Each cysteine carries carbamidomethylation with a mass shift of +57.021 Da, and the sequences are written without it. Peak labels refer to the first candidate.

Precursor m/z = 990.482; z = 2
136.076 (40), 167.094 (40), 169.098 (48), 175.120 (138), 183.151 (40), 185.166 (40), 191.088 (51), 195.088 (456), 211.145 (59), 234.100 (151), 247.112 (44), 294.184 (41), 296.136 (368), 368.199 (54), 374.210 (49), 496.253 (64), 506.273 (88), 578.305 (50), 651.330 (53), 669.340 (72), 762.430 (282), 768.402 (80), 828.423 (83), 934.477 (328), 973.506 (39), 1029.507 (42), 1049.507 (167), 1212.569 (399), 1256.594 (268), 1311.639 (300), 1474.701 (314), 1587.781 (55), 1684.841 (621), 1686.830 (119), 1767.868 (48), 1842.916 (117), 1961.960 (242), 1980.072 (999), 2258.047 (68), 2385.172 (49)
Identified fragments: 175.120: y1 +R; 578.305: y5; 762.430: y7 +AL; 934.477: y9 +GD; 1049.507: y10 +D; 1212.569: y11 +Y; 1311.639: y12 +V; 1474.701: y13 +Y; 1587.781: y14 +L; 1684.841: y15 +P; 1842.916: y17 +GT; 195.088: b2 +HG; 296.136: b3 +T; 506.273: b5 +PL; 669.340: b6 +Y; 768.402: b7 +V; 1767.868: y16-H2O; 651.330: b6-H2O; 167.094: a2; 183.151: int PL-CO; 211.145: int PL; 374.210: int PLY; 136.076: imm. Y
Peptide call: HGTPLYVYDGDALAANFR
Posterior probability: 99%
Alternative assignments: none
Elemental formula: C90H130N24O27 | Monoisotopic mass: 1978.9537 Da | Matched intensity: 63% | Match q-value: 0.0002 | Observed mass: 1978.949 Da | Residues whose order the peaks leave open: G10-D11, A12-L13, A14-F17

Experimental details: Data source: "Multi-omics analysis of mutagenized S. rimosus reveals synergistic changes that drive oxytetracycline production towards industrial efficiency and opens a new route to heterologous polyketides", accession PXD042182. The sample was sourced from Streptomyces rimosus subsp. rimosus. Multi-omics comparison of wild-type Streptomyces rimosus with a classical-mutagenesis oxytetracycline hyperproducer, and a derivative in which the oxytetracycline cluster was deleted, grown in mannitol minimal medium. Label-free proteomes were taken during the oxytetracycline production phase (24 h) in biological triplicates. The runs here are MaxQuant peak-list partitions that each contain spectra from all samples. Experimental condition: material: cells. The proteins were cleaved with trypsin. The measurements were made on Q Exactive HF. Where isotope peaks gave a fragment's charge, it was converted to its singly charged m/z.